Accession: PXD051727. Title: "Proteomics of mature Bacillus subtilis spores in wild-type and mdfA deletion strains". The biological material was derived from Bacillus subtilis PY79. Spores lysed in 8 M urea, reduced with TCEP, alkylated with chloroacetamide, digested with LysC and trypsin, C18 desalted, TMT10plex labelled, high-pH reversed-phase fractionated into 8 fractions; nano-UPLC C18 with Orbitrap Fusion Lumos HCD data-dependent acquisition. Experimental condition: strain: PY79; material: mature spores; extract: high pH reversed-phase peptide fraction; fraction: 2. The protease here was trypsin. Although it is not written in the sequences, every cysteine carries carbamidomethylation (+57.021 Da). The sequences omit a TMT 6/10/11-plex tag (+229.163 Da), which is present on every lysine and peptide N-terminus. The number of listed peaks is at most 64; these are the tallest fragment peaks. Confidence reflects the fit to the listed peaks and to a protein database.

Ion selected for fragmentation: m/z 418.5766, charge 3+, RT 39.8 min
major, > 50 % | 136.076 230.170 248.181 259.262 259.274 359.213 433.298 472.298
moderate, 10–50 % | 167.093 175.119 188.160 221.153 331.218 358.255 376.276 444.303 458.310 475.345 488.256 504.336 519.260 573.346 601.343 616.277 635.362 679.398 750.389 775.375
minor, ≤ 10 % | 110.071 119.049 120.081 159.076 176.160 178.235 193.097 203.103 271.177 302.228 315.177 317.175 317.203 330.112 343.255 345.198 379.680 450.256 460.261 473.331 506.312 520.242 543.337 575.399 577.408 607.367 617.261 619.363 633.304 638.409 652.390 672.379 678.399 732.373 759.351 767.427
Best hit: ELYDAGK (confidence 99%)
Modified residues: only the fixed ones; Chemical formula: C51[13C]8H94N10[15N]2O17; Monoisotopic mass: 1252.7069 Da; Mass error: +0.9 ppm; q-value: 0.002; Species: Bacillus subtilis
Peak identities: Imm-Y = 136.076, intact tag = 230.170, a1 = 331.218, b1 = 359.213, y1 = 376.276, y2 = 433.298, a2 = 444.303, b2 = 472.298, y3 = 504.336, a3 = 607.367, y4 = 619.363, b3 = 635.362, b4-H2O = 732.373, b4 = 750.389